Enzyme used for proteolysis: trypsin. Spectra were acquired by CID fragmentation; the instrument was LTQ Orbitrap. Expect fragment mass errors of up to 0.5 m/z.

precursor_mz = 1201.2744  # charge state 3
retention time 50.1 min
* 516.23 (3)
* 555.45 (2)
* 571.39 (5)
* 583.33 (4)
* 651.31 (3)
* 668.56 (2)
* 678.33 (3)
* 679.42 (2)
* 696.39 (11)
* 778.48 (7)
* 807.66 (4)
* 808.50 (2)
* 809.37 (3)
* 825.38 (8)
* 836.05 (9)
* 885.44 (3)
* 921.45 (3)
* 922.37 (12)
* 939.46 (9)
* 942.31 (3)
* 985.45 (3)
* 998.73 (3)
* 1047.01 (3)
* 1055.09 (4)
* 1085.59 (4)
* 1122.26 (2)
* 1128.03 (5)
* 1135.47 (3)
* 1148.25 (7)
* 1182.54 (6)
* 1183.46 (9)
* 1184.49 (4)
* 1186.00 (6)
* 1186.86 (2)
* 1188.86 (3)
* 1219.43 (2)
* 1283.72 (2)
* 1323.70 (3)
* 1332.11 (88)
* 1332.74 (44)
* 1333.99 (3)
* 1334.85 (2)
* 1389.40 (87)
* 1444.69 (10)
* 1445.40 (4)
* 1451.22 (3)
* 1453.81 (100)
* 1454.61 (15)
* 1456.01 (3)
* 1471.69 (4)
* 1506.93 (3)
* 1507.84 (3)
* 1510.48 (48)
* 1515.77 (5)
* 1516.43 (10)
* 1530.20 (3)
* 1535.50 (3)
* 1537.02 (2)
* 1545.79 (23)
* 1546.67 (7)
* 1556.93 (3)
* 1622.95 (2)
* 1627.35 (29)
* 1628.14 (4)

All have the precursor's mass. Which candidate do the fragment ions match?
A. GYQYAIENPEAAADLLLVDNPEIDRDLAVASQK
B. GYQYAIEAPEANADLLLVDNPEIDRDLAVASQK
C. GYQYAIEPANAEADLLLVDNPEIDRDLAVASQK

GYQYAIENPEAAADLLLVDNPEIDRDLAVASQK, listed as A.

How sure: almost certain
Labelled peaks: 583.33 is b5, 678.33 is b6-H2O, 696.39 is b6, 778.48 is y14^2+, 825.38 is b7, 836.05 is y15^2+, 885.44 is y16^2+, 921.45 is b8-H2O, 922.37 is b8-NH3, 939.46 is b8, 942.31 is y17^2+, 998.73 is y18^2+, 1055.09 is y19^2+, 1148.25 is y21^2+, 1183.46 is y22^2+, 1283.72 is y24^2+, 1332.11 is y25^2+, 1389.40 is y26^2+, 1444.69 is y27-H2O^2+, 1453.81 is y27^2+, 1510.48 is y28^2+, 1545.79 is y29^2+, 1627.35 is y30^2+